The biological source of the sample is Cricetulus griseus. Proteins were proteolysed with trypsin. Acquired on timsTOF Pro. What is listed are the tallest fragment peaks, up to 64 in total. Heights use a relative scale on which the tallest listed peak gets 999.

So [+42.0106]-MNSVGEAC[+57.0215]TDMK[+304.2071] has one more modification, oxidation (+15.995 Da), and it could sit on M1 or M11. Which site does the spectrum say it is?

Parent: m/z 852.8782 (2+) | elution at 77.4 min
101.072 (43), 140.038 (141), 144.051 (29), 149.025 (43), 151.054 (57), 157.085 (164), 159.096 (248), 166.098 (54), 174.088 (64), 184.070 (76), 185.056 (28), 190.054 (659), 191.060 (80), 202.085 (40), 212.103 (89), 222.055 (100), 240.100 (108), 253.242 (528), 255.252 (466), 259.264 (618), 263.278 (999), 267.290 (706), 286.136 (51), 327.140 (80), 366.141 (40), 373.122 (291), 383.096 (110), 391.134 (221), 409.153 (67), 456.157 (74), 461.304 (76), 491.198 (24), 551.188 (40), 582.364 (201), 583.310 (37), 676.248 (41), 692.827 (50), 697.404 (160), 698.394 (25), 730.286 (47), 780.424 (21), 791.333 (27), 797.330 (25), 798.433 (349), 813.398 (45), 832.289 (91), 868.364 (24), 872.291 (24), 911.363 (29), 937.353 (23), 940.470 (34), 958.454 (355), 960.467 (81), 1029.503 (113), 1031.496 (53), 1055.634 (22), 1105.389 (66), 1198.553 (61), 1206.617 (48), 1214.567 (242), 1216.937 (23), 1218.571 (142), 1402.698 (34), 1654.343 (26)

On the basis of b1 at 190.054, y4 at 798.433 and y5 at 958.454, the site that fits is M1, not M11. M1 is the site: [+42.0106]-M[+15.9949]NSVGEAC[+57.0215]TDMK[+304.2071].

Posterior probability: 0.98
Identified fragments:
* 190.054 = b1
* 240.100 = b2-CH4SO
* 373.122 = b3-H2O
* 391.134 = b3
* 582.364 = y2
* 676.248 = b6
* 692.827 = y10-NH3 2+
* 780.424 = y4-H2O
* 798.433 = y4
* 940.470 = y5-H2O
* 958.454 = y5
* 1029.503 = y6
* 1105.389 = b10-H2O
* 1198.553 = y8-NH3